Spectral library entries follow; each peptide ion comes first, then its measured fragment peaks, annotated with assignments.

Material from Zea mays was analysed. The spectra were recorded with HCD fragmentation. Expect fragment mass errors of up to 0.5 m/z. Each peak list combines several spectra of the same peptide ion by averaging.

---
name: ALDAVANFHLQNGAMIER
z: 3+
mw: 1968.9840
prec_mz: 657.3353
masses: [1169.7,1168.7,1076.6,1032.7,1031.7,973.7,958.6,919.6,918.6,901.5,893.6,885.2,860.6,859.6,835.9,828.8,800.7,791.6,790.5,756.5,755.6,752.3,751.1,742.6,731.5,730.5,720.6,715.6,713.7,712.6,676.4,640.6,605.0,584.8,583.3,548.3,541.6,470.3,442.3,425.2,399.3,371.3,357.2,341.3,300.2,288.2,286.1,285.2,251.3,229.2,226.2,213.3,197.1,187.1,185.1,175.1,171.2,159.1,157.1,147.1,143.2,136.0,130.1,129.3]
heights: [21,49,23,30,100,20,21,32,89,28,89,42,22,28,20,18,65,25,48,17,17,22,95,30,31,21,17,30,21,18,34,17,18,49,30,22,20,24,18,17,21,38,34,21,73,33,25,29,17,25,17,18,19,30,72,45,24,23,96,17,20,43,19,42]
label: ["y10+ M+1","y10+",null,"y9+ M+1","y9+",null,null,"y8+ M+1","y8+","y8-NH3+","y16++",null,null,null,"y15++",null,"y14++","y7+ M+1","y7+",null,null,null,"y13++",null,null,null,null,"y12++",null,null,"y6+",null,null,"y10++",null,"y4+",null,"b5+ or b9++","a5+",null,"y3-H2O+","b4+",null,null,"b3+",null,null,null,null,null,null,null,null,null,"b2+","y1+",null,null,"y1-H2O+ or a2+",null,null,null,null,null]
Conf.: confident